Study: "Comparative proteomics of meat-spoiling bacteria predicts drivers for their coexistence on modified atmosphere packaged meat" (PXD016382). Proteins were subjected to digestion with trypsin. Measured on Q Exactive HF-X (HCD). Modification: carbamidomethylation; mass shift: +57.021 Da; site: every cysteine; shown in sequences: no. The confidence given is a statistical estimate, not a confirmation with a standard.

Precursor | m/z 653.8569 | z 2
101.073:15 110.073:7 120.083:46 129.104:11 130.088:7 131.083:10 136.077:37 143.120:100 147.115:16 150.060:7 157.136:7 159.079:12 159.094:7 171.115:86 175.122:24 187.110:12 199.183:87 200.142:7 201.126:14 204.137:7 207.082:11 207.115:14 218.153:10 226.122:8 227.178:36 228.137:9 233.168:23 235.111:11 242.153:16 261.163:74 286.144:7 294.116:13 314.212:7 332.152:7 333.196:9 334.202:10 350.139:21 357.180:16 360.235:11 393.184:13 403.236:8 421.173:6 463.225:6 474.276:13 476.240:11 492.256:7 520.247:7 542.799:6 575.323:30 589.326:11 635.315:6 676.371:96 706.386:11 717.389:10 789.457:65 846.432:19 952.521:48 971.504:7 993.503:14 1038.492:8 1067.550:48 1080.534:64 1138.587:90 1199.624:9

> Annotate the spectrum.
147.115 [y1], 218.153 [y2], 476.240 [y4], 589.326 [y5], 717.389 [y6], 846.432 [y7], 993.503 [y8], 1080.534 [y9], 227.178 [b2], 314.212 [b3], 129.104 [y1-H2O], 130.088 [y1-NH3], 200.142 [y2-H2O], 201.126 [y2-NH3], 199.183 [a2], 101.073 [Q immonium], 120.083 [F immonium]

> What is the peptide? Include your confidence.
LLSFEQLEEAK
Posterior probability: 99%